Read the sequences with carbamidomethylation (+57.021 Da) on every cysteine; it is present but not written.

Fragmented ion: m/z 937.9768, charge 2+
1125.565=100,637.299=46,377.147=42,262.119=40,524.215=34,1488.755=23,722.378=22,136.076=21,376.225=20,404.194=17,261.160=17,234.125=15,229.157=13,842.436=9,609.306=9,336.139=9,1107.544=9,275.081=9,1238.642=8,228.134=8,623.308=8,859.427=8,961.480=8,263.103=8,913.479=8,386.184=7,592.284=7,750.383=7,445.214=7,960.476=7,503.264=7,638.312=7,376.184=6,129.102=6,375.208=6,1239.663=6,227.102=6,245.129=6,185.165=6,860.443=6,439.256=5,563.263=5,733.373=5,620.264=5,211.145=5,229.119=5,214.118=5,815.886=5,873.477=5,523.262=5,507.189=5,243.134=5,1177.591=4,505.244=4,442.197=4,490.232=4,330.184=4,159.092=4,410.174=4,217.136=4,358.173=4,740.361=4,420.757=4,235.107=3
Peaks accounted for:
* 404.194 = y3 +HTF
* 503.264 = y4 +V
* 842.436 = y7 +PEL
* 913.479 = y8 +A
* 1125.565 = y10 +PD
* 1238.642 = y11 +I
* 262.119 = b2 +NF
* 377.147 = b3 +D
* 524.215 = b4 +F
* 637.299 = b5 +L
* 750.383 = b6 +I
* 386.184 = y3-H2O
* 1107.544 = y10-H2O
* 507.189 = b4-NH3
* 234.125 = a2
* 609.306 = a5
* 211.145 = internal IP
* 227.102 = internal PE
* 235.107 = internal FD-CO
* 243.134 = internal EL
* 261.160 = internal FL
* 263.103 = internal FD
* 410.174 = internal FDF
* 439.256 = internal LIPD
* 623.308 = internal PDAPEL
Leading candidate: NFDFLIPDAPELVHTF (very high, 99%)
PTMs: none; Monoisotopic mass: 1873.9251 Da; Share of listed intensity explained: 59%; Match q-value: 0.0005; Protein match: Coatomer subunit beta (NEMVEDRAFT_v1g124098, A7SMS0); Neutral mass: 1873.939 Da; Cleavage: one end was not made by the enzyme; Residues whose order the peaks leave open: N1-F2, P7-D8, P10-L12, H14-F16

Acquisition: The sample was prepared from Nematostella vectensis. The sample: material: whole polyps (3 females pooled); strain: North Carolina population; treatment: control (20 °C, normal conditions). Protein cleavage by trypsin. Spectra were recorded on Q Exactive using HCD fragmentation.